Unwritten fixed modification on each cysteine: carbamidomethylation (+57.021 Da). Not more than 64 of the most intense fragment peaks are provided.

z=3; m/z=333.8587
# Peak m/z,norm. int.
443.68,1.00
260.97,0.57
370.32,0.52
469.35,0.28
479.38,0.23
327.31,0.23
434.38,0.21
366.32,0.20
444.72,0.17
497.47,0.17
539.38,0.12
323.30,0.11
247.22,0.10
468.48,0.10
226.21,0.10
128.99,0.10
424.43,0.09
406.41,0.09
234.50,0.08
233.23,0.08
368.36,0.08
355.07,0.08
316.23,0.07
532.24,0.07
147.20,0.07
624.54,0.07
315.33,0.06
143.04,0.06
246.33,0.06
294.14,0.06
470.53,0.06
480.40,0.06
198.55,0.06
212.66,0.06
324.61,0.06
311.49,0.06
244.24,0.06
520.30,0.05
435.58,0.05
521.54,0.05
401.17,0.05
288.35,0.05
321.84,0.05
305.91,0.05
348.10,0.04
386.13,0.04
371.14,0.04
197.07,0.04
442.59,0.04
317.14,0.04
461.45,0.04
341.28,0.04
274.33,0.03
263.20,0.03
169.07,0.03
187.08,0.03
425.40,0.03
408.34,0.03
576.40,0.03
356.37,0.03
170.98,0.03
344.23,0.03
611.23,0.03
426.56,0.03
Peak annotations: 147.20 y1 +K, 468.48 y4 +LAH, 234.50 y4++, 370.32 y7++ +DGV, 247.22 y7+++, 443.68 y8++ +F, 260.97 b2 +IF, 532.24 b5 +DGV, 323.30 b6++ +L, 128.99 y1-H2O, 233.23 a2
Ranking:
1) IFDGVLAHK | confident
Chemical formula: C47H74N12O12
Theoretical neutral mass: 998.5549 Da
Backbone bonds with an ion: 5 of 8
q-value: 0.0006

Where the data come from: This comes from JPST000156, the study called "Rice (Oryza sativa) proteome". Organism(s): Oryza sativa. Shotgun proteogenomics of undifferentiated cultured rice cells to build a proteome database that maps peptides to the rice genome and finds novel gene features. Tryptic digests were analysed unfractionated or after strong cation exchange or isoelectric focusing fractionation. Recorded for this sample: material: undifferentiated cultured cells; extract: tryptic digest. Digest: trypsin. The data come from LTQ Orbitrap. Fragments were measured at unit resolution, so match them within 0.5 m/z.